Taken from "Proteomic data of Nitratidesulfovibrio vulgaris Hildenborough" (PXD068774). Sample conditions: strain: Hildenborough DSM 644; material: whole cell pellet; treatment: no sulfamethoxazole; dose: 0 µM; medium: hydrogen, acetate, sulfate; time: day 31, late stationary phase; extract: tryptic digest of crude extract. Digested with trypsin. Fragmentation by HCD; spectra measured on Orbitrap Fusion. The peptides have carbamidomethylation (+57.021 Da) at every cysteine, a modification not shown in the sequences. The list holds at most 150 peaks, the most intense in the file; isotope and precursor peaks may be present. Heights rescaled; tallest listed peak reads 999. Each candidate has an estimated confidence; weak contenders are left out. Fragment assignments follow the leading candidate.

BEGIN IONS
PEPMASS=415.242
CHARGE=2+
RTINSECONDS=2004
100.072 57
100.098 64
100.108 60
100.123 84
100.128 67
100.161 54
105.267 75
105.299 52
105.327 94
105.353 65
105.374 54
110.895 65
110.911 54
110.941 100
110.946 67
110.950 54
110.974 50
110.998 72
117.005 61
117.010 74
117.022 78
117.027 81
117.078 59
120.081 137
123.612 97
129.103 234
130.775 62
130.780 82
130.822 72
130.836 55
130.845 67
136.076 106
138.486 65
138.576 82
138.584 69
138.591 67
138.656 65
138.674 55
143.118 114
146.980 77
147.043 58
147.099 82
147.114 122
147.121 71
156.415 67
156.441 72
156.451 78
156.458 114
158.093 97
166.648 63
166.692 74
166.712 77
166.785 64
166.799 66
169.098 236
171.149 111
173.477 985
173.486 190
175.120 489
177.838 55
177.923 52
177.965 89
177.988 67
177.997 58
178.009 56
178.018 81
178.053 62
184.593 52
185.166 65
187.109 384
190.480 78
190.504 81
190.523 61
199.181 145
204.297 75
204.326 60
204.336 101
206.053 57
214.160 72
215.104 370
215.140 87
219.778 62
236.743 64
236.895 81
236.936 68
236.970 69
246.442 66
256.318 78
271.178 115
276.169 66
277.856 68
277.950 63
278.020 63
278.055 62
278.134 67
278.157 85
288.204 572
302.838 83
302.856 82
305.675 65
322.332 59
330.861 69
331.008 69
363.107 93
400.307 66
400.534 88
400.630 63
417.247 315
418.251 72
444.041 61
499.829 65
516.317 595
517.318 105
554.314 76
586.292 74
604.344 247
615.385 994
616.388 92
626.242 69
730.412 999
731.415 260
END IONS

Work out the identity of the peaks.
- 175.12: y1 +R
- 288.20: y2 +L
- 417.25: y3 +E
- 516.32: y4 +V
- 615.39: y5 +V
- 730.41: y6 +D
- 215.10: b2 +VD
- 158.09: y1-NH3
- 271.18: y2-NH3
- 187.11: a2
- 418.25: y3 isotope
- 517.32: y4 isotope
- 616.39: y5 isotope
- 731.42: y6 isotope

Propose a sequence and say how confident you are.
VDVVELR, probability 99%

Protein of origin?
Phosphate import ATP-binding protein PstB (pstB, Q72D46), residues 82 to 88.

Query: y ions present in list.
y1, y2, y3, y4, y5 and y6.